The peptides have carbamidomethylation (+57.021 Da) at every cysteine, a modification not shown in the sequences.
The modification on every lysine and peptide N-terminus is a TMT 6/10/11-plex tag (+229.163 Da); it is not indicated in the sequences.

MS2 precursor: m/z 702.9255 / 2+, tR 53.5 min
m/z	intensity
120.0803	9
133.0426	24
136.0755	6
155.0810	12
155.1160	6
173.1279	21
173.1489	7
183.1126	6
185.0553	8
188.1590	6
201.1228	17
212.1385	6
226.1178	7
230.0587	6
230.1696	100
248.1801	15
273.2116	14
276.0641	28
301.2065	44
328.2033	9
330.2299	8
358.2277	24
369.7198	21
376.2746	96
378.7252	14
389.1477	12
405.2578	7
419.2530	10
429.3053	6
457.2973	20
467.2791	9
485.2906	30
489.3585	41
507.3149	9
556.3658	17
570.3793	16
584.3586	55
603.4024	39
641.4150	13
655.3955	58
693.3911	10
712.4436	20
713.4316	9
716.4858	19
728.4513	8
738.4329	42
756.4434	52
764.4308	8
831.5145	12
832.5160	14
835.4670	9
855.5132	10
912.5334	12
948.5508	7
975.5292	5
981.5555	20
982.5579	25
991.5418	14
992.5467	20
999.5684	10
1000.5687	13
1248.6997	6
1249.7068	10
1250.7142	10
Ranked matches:
  QVLAAWMK (99%)
Modified residues: only the fixed ones
Mass error: -0.0 ppm
Bonds covered: 7 of 7
Organism: Homo sapiens
Order not fixed by the main ion series: none
Peak identities: 230.1696 = whole tag; 376.2746 = y(1); 358.2277 = b(1); 457.2973 = b(2); 570.3793 = b(3); 641.4150 = b(4); 693.3911 = y(3); 507.3149 = y(2); 835.4670 = y(5); 764.4308 = y(4); 330.2299 = a(1); 948.5508 = y(6); 429.3053 = a(2)

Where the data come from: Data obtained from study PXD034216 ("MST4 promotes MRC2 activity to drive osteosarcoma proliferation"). The sample derives from Homo sapiens. Sample conditions: strain: SaOS-2; material: osteosarcoma cells; tmt mix: MST4 overexpression and empty vector control, three replicates each. The proteins underwent trypsin digestion. Acquisition: HCD on Orbitrap Fusion.